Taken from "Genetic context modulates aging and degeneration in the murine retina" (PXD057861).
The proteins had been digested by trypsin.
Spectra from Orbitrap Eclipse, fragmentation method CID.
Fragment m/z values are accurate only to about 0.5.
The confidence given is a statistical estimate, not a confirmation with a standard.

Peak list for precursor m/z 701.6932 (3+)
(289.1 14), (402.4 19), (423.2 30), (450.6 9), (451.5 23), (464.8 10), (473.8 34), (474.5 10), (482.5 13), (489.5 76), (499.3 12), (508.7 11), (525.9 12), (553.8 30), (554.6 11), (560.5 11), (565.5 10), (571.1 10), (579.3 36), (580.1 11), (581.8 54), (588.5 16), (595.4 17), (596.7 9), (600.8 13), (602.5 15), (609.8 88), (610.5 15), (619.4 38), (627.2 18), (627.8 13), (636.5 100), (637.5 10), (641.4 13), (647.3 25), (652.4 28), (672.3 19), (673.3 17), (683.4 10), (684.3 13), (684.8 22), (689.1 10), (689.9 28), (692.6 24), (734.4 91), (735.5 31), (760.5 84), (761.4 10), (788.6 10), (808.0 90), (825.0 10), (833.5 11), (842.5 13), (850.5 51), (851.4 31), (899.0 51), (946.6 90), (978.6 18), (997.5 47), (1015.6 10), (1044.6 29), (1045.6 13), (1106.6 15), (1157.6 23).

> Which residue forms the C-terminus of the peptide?
Arginine, written R.

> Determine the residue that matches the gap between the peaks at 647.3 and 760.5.
gap=113.2; residue=leucine or isoleucine (L/I); residue mass=113.1

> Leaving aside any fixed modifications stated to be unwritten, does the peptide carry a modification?
Yes: a TMTpro tag on the N-terminus and carbamidomethylation on C6.

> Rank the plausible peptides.
[TMTpro]-NLDLWC[Carbamidomethyl]FDVFSLNR
Reliability: high

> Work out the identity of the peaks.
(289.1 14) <y_2+>, (402.4 19) <y_3+>, (423.2 30) <?>, (450.6 9) <?>, (451.5 23) <?>, (464.8 10) <?>, (473.8 34) <?>, (474.5 10) <?>, (482.5 13) <?>, (489.5 76) <y_4+>, (499.3 12) <y_8++>, (508.7 11) <?>, (525.9 12) <?>, (553.8 30) <?>, (554.6 11) <?>, (560.5 11) <?>, (565.5 10) <?>, (571.1 10) <?>, (579.3 36) <y_9++>, (580.1 11) <?>, (581.8 54) <?>, (588.5 16) <?>, (595.4 17) <?>, (596.7 9) <?>, (600.8 13) <?>, (602.5 15) <?>, (609.8 88) <?>, (610.5 15) <?>, (619.4 38) <a_3+>, (627.2 18) <?>, (627.8 13) <?>, (636.5 100) <y_5+>, (637.5 10) <y_5+ 13C>, (641.4 13) <?>, (647.3 25) <b_3+>, (652.4 28) <?>, (672.3 19) <y_10++>, (673.3 17) <?>, (683.4 10) <?>, (684.3 13) <?>, (684.8 22) <b_8++>, (689.1 10) <?>, (689.9 28) <?>, (692.6 24) <?>, (734.4 91) <b_9++>, (735.5 31) <?>, (760.5 84) <b_4+>, (761.4 10) <b_4+ 13C>, (788.6 10) <?>, (808.0 90) <b_10++>, (825.0 10) <?>, (833.5 11) <?>, (842.5 13) <?>, (850.5 51) <y_7+>, (851.4 31) <?>, (899.0 51) <b_12-H2O++>, (946.6 90) <b_5+>, (978.6 18) <?>, (997.5 47) <y_8+>, (1015.6 10) <?>, (1044.6 29) <?>, (1045.6 13) <?>, (1106.6 15) <b_6+>, (1157.6 23) <y_9+>.